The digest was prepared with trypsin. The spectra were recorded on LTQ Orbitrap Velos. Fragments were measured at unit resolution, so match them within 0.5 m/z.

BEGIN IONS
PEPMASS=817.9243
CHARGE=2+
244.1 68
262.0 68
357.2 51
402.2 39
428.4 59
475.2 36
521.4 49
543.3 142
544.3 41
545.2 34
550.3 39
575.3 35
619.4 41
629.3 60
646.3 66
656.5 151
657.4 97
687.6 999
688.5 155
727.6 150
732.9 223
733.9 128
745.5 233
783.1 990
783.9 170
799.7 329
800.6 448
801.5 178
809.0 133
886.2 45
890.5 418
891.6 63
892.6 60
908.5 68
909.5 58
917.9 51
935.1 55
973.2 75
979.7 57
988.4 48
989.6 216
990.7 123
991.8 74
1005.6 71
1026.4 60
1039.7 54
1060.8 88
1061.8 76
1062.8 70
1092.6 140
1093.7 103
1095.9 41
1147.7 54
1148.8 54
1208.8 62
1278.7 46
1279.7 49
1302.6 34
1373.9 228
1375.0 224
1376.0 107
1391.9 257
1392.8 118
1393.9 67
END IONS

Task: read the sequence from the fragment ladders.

The precursor's neutral mass is 1633.834 Da, given m/z 817.9243 and charge 2+.

y ladder, starting at 19.018 for water plus a proton, read from the C-terminus:
y(n) 357.2: +338.2 = an unresolved gap
y(n) 428.4: +71.2 = A
y(n) 543.3: +114.9 = D
y(n) 656.5: +113.2 = L/I
y(n) 727.6: +71.1 = A
y(n) 890.5: +162.9 = Y
y(n) 989.6: +99.1 = V
y(n) 1060.8: +71.2 = A
y(n) 1147.7: +86.9 = S
y(n) 1373.9: +226.2 = possibly E + P, or L/I + L/I (order not shown)
Going from the last y ion to the whole peptide (MH+): 260.9 = possibly C(+57.02) + T, or F + N, or M(+15.99) + N (order not shown)

b series, N-terminal residue first, counted from a proton (1.007):
b2 262.0: +261.0 = possibly C(+57.02) + T, or F + N, or M(+15.99) + N (order not shown)
b(n) 575.3: +313.3 = an unresolved gap
b(n) 646.3: +71.0 = A
b(n) 745.5: +99.2 = V
b(n) 908.5: +163.0 = Y
b(n) 979.7: +71.2 = A
b(n) 1092.6: +112.9 = L/I
b(n) 1278.7: +186.1 = possibly W, or A + D, or E + G, or S + V (order not shown)
b(n) 1391.9: +113.2 = L/I
Step from the last b ion to MH+ less water: 224.9 = possibly K/Q + P (order not shown)

Together the steps give [261.0 Da][226.2 Da]SAVYALDAL[224.9 Da], with each open stretch written as its mass. Any L could be I.

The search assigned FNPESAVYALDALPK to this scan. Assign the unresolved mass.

Gap 261.0 -> FN (261.111)
Gap 226.2 -> PE (226.095)
Gap 224.9 -> PK (225.148)
Its calculated mass is 1633.835 Da, and the precursor gives 1633.834.

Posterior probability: 0.99
Matched peaks:
687.6: y13 2+
890.5: y8
1391.9: b13
745.5: b7
1373.9: y13
1375.0: y13 iso1
989.6: y9
656.5: y6
727.6: y7
543.3: y5
1092.6: b10
809.0: parent-H2O 2+
990.7: y9 iso1
1392.8: b13 iso1
1093.7: b10 iso1
1060.8: y10
908.5: b8
262.0: b2
646.3: b6
629.3: b6-NH3
428.4: y4
979.7: b9
1147.7: y11
357.2: y3
1278.7: b12
544.3: y5 iso1
575.3: b5